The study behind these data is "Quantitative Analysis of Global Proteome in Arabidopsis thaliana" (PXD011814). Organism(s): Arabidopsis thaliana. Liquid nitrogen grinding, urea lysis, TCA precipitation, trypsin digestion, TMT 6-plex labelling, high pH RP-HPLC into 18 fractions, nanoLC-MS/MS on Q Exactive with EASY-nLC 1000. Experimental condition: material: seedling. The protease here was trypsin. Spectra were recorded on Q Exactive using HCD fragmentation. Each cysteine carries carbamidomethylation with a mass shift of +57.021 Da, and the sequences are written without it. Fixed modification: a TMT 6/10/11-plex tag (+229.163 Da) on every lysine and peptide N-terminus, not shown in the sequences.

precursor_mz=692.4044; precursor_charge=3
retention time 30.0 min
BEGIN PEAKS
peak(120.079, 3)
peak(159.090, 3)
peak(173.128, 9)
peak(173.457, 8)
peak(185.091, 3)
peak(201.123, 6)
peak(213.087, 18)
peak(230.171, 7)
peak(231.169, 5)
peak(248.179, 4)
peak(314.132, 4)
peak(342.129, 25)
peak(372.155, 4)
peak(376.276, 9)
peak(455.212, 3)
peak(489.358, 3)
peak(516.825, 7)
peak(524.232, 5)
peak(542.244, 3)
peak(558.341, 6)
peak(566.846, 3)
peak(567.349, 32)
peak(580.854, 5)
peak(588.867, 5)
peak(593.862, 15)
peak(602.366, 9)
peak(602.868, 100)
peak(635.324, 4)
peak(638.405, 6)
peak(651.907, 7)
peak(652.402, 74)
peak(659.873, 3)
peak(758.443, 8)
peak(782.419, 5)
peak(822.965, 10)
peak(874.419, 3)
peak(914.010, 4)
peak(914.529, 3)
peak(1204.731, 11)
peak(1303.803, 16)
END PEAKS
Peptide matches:
- KLSSSATAVPDELSLV (prob. 0.90)
Elemental formula: C86[13C]8H161N19[15N]2O30 | Calculated monoisotopic mass: 2074.1927 Da | Share of listed intensity explained: 79% | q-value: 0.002 | Precursor neutral mass: 2074.191 Da | Order not shown by the fragments: K1-A6, P10-D11, L13-S14, L15-V16
Peaks accounted for: {"173.128": "internal-LS-28", "185.091": "internal-PD-28", "201.123": "internal-LS", "213.087": "internal-PD", "230.171": "intact tag", "231.169": "y2", "342.129": "internal-PDE", "455.212": "internal-PDEL", "516.825": "b6^2+", "542.244": "internal-PDELS", "558.341": "b7-18^2+", "567.349": "b7^2+", "593.862": "b8-18^2+", "602.868": "b8^2+", "652.402": "b9^2+", "758.443": "b11^2+", "822.965": "b12^2+", "914.010": "b14-18^2+", "1204.731": "b8", "1303.803": "b9"}